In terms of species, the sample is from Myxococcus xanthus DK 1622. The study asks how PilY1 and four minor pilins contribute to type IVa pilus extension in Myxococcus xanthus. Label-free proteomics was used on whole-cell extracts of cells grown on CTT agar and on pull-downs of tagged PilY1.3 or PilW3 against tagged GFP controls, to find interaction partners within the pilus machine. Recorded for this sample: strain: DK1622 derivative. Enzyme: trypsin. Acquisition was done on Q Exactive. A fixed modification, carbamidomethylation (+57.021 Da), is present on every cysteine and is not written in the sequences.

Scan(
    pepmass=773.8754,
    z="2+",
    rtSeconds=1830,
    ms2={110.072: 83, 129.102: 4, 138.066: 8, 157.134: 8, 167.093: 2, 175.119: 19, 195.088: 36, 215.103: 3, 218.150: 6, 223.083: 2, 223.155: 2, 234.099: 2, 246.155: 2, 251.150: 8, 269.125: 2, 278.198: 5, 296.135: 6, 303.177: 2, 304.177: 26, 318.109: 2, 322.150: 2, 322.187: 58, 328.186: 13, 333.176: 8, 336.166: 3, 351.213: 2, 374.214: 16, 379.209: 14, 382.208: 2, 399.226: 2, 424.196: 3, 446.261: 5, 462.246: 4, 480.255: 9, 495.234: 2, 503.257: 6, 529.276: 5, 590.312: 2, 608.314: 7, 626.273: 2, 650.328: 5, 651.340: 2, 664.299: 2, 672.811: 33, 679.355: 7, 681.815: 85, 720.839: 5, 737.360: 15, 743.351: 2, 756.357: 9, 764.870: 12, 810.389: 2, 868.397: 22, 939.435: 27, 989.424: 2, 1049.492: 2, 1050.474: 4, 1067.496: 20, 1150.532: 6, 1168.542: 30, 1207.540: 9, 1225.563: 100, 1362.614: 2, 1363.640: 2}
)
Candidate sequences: {"ALHGTQAMSFEAQR": "high"}
Monoisotopic mass: 1545.7358 Da
Mass error: +0.3 ppm
Matched intensity: 87%
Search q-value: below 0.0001
From protein: HAD superfamily (Subfamily IG) hydrolase, 5'-nucleotidase (MXAN_7091, Q1CWL9)
Taxon: Myxococcus xanthus
Order taken from the database: A1-L2
Fragment ions:
mz,ion
1225.563,y11
681.815,y12++
110.072,imm. H
322.187,b3
195.088,HG internal
672.811,y12-H2O++
1168.542,y10
939.435,y8
304.177,b3-H2O
868.397,y7
1067.496,y9
175.119,y1
374.214,y3
737.360,y6
379.209,b4
764.870,precursor-H2O++
480.255,b5
1207.540,y11-H2O
157.134,a2
251.150,LH internal
608.314,b6
679.355,b7
1150.532,y10-H2O
296.135,HGT internal
503.257,y4
650.328,y5
462.246,b5-H2O
1050.474,y9-NH3
424.196,HGTQ internal
167.093,HG-CO internal
1362.614,y12
810.389,b8
303.177,y2
223.155,LH-CO internal
1049.492,y9-H2O
351.213,a4